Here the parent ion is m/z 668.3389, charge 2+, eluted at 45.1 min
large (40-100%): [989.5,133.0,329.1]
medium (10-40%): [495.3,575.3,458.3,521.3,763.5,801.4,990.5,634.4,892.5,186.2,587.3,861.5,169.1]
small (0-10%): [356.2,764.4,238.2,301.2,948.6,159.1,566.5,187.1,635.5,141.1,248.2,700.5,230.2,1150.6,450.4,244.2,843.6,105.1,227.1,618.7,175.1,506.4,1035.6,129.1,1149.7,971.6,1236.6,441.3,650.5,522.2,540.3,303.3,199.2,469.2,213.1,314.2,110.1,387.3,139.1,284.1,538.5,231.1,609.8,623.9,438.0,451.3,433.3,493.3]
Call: VSC[Carbamidomethyl]PEEIAFRK
Assignment confidence: very strong
Modifications: carbamidomethylation on C3 | Molecular formula: C58H94N16O18S | Share of listed intensity explained: 55% | Bond coverage: 9 of 10 | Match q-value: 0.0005 | Observed mass: 1334.663 Da | Stretches of unproven order: R10-K11
Interpreted peaks: 303.3 -> y2, 450.4 -> y3, 521.3 -> y4, 634.4 -> y5, 763.5 -> y6, 892.5 -> y7, 989.5 -> y8, 495.3 -> y8(2+), 1149.7 -> y9, 575.3 -> y9(2+), 1236.6 -> y10, 187.1 -> b2, 129.1 -> y1-H2O, 433.3 -> y3-NH3, 971.6 -> y8-H2O, 169.1 -> b2-H2O, 329.1 -> b3-H2O, 159.1 -> a2, 522.2 -> y4 iso1, 635.5 -> y5 iso1, 764.4 -> y6 iso1, 990.5 -> y8 iso1

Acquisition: Sample conditions: organism: Salmonella enterica serovar Typhimurium; material: cells; medium: M9CA medium with glucose. The protease used was trypsin. What were the spectra measured on? Orbitrap Fusion Lumos. The fragment scans are low resolution (about ±0.5 m/z).